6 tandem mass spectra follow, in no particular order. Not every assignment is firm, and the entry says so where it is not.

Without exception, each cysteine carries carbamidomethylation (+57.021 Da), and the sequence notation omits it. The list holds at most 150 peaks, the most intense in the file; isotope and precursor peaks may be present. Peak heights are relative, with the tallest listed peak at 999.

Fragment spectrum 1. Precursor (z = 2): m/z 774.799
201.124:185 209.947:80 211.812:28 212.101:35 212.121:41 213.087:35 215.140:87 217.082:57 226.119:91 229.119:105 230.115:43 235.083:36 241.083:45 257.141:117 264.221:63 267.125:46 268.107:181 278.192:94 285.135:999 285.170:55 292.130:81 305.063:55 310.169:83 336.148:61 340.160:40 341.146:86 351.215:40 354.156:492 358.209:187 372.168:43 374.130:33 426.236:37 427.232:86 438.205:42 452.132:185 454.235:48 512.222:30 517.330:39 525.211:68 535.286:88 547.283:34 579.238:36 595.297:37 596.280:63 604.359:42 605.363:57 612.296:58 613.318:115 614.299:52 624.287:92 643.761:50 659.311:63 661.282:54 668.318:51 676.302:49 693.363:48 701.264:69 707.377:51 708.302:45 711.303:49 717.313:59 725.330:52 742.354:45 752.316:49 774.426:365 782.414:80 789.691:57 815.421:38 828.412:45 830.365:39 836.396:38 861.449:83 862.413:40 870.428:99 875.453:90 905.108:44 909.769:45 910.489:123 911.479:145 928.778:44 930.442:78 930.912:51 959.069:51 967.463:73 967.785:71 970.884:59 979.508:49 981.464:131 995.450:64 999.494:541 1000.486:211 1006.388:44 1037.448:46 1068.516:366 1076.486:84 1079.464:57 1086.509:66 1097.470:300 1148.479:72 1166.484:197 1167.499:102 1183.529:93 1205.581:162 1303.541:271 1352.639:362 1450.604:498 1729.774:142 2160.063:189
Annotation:
a2 257.14
b2-18 267.13
b2 285.14
b3-98 354.16
y3 358.21
y4-98 427.23
b3 452.13
y4 525.21
y5-98 613.32
y11^2 701.26
y9-98 999.49
b8-18 1006.39
y9-18 1079.46
y9 1097.47
y10-98 1166.48
y11-98 1303.54
Possible identities: {"FHS[+79.9663]PSTTWS[+79.9663]PNK": "95%"}

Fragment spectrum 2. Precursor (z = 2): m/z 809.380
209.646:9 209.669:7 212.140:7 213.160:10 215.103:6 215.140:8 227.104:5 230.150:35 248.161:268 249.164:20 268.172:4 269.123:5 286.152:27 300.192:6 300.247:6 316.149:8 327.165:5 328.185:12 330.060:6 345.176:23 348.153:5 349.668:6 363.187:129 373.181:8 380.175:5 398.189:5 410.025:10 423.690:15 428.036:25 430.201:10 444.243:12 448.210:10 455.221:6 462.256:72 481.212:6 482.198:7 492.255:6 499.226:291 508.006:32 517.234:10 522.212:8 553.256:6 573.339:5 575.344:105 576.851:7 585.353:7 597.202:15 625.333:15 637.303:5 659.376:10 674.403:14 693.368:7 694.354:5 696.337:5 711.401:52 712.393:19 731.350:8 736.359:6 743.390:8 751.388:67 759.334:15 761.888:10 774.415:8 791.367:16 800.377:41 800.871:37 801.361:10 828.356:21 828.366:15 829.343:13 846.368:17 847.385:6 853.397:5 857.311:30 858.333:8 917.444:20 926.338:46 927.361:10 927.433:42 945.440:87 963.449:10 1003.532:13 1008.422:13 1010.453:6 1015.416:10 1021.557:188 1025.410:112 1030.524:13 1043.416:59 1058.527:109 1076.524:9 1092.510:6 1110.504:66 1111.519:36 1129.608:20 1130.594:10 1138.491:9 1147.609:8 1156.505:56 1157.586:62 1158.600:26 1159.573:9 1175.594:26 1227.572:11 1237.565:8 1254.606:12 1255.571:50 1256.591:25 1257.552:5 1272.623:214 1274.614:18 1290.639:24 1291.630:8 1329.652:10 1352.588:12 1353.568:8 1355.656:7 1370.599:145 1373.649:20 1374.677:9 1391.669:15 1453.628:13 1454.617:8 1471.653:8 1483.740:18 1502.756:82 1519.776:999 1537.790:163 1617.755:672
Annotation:
int(VL) 213.16
int(VD) 215.10
y2-18 230.15
y2 248.16
y2 M+1 249.16
b2-17 269.12
b2 286.15
int(SVL) 300.19
int(VDT) 316.15
int(LVD) 328.19
y3-18 345.18
int(PYS) 348.15
y3 363.19
b3 373.18
b7-98^2 380.18
b8-98^2 423.69
b4 430.20
y4-18 444.24
y4 462.26
b5-98 499.23
b9^2 522.21
y5 575.34
b5 597.20
int(PYSVLV) 659.38
y6 674.40
precursor-18^2 800.38
b8-98 846.37
b7 857.31
b8-18 926.34
b9-98 945.44
y9 1021.56
b9-18 1025.41
b9 1043.42
b10-98 1058.53
b10-18 1138.49
y11-98 1147.61
b10 1156.51
b11-98 1157.59
y11-18 1227.57
b11-18 1237.57
b11 1255.57
b12-98 1272.62
b12-18 1352.59
b12-17 1353.57
b12 1370.60
b13-18 1453.63
b13 1471.65
precursor 1617.76
Possible identities: {"RESGS[+79.9663]PYSVLVDTK": "90%", "RES[+79.9663]GSPYSVLVDTK": "10%"}

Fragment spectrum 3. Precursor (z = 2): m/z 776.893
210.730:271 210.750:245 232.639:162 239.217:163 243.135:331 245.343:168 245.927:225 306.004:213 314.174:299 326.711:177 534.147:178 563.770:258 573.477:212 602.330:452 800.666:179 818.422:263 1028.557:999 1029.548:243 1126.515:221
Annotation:
b2 243.14
b3 314.17
y10^2 563.77
y6 602.33
y8-98 818.42
y10-98 1028.56
y10 1126.52
Possible identities: {"ELALPLFS[+79.9663]PATASR": "90%"}

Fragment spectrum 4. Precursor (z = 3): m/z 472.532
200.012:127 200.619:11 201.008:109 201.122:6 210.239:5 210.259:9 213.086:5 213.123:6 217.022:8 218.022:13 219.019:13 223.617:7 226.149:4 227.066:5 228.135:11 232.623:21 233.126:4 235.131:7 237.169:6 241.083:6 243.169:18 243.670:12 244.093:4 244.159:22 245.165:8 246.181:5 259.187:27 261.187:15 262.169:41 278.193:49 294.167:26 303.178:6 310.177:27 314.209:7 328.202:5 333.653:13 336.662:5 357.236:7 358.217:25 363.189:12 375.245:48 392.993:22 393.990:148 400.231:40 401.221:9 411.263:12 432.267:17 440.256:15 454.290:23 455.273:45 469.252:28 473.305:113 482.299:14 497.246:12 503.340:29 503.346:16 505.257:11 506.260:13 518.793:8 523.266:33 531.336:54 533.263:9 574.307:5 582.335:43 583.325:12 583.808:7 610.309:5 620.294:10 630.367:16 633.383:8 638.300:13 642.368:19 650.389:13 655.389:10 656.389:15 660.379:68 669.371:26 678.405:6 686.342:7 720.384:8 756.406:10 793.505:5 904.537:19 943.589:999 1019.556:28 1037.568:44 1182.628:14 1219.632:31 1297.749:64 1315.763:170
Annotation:
y3^2 200.62
y3^2 M+1 201.12
b4-98^2 232.62
b4-98^2 M+1 233.13
y4-98^2 235.13
b2 294.17
y2 303.18
b3-98 363.19
y3 400.23
y4-98 469.25
y5-98 582.34
b6-98 638.30
y6-98 669.37
y7-98 756.41
Possible identities: {"RHS[+79.9663]TSSLS[+79.9663]PQR": "60%", "RHST[+79.9663]SSLS[+79.9663]PQR": "20%", "RHSTS[+79.9663]SLS[+79.9663]PQR": "5%", "something else": "15%"}

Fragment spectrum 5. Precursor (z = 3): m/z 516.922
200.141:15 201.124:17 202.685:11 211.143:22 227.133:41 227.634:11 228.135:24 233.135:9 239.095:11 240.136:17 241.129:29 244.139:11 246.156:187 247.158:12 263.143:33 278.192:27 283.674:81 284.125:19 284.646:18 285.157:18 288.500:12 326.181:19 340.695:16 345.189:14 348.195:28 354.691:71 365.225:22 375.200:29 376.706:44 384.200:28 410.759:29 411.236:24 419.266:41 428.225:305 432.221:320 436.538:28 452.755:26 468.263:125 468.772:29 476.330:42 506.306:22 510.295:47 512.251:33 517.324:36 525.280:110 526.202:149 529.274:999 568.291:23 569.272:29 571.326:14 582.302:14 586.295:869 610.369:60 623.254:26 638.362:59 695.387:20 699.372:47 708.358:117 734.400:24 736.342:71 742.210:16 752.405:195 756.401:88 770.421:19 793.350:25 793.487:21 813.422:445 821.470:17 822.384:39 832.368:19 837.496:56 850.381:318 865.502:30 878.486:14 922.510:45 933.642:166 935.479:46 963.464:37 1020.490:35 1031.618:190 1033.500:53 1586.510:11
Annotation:
int(PL) 211.14
int(LGG) 228.14
b2 244.14
y2 246.16
y2 M+1 247.16
b5-98^2 263.14
int(PGE) 284.13
y6-18^2 284.65
int(GGLG) 285.16
b3 345.19
b7-98^2 348.20
y3 375.20
b8-98^2 376.71
b4-98 428.23
y4 432.22
y5-17 512.25
b5-98 525.28
b4 526.20
y5 529.27
y6-18 568.29
y6-17 569.27
y6 586.30
b5 623.25
b6-98 638.36
b7-98 695.39
y7 699.37
b6 736.34
b8-98 752.41
y8 756.40
y9 813.42
a8 822.38
b8-18 832.37
b8 850.38
b10-98 922.51
a9 935.48
b9 963.46
b10 1020.49
Possible identities: {"SRTT[+79.9663]PLGGLGPGEAR": "95%"}

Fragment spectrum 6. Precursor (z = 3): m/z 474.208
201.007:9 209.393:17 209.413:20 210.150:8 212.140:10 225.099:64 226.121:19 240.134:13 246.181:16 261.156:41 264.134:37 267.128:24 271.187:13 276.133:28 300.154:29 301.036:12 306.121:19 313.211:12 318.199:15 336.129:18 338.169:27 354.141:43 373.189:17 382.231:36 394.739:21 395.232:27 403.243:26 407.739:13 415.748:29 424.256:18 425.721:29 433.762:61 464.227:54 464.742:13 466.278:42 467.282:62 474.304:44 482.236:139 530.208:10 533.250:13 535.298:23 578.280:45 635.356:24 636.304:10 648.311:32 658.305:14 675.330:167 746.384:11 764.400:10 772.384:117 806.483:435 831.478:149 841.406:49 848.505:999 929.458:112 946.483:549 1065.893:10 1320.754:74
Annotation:
b2 225.10
y2 261.16
b5-98^2 276.13
b3-18 336.13
y6^2 338.17
b3 354.14
b7-98^2 373.19
b4-18 464.23
b4 482.24
y5 578.28
b6-98 648.31
y6-17 658.31
y6 675.33
y7 772.38
y8-98 841.41
Possible identities: {"HSEKS[+79.9663]PPSTENK": "99%"}

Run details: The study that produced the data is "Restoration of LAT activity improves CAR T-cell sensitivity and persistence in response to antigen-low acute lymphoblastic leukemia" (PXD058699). Taxonomy: Homo sapiens. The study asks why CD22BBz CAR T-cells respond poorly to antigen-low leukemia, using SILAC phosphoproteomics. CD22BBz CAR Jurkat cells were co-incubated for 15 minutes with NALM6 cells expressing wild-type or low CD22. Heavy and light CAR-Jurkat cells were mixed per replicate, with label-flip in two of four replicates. Proteolytic enzyme: trypsin. Tandem mass spectra were obtained on Q Exactive HF-X. Fragments with a clear isotope pattern were recalculated as singly charged ions.